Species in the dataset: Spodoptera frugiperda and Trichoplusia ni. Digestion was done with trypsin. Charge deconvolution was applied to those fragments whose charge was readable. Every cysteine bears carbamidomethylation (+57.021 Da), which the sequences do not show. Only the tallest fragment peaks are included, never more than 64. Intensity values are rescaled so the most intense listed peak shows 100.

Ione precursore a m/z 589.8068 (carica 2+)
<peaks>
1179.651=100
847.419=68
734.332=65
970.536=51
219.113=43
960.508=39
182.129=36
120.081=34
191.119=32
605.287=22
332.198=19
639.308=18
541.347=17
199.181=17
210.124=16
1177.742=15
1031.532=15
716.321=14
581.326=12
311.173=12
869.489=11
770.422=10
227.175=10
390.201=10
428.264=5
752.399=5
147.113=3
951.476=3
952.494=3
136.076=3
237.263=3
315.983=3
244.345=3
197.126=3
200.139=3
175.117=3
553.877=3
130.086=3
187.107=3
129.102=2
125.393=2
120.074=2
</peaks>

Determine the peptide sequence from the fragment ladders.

Taking the precursor at m/z 589.8068 with its charge of 2+, we get a neutral mass of 1177.599 Da.

y ions: C-terminus first, starting mass water plus a proton (19.018):
y1 147.113: +128.095 = K
y3 390.201: +243.088 = a gap (could be D + Q, or E + N, or G + W, in either order)
y5 605.287: +215.086 = a gap (could be N + T, or Q + S, in either order)
y6 734.332: +129.045 = E
y7 847.419: +113.087 = L/I
y8 960.508: +113.089 = L/I
y9 1031.532: +71.024 = A
From the last y ion up to MH+: 147.07 = F

b ions, from the N-terminus, starting at a proton (1.007):
b2 219.113: +218.106 = a gap (could be A + F, in either order)
b3 332.198: +113.085 = L/I

Putting the steps together: FALLE(215.086 Da)(243.088 Da)K. This is not a full sequence. L stands for leucine or isoleucine, which have the same mass.

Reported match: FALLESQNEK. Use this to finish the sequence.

SQ weighs 215.091, for the gap of 215.086.
NE weighs 243.086, for the gap of 243.088.
Calculated mass 1177.598 Da; observed 1177.599 Da.

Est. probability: 0.99
Annotated peaks: [(120.081, "immonium F"), (129.102, "y1-H2O"), (130.086, "y1-NH3"), (147.113, "y1"), (191.119, "a2"), (199.181, "int(LL-CO)"), (219.113, "b2"), (227.175, "int(LL)"), (332.198, "b3"), (390.201, "y3"), (605.287, "y5"), (716.321, "y6-H2O"), (734.332, "y6"), (847.419, "y7"), (960.508, "y8"), (1031.532, "y9")]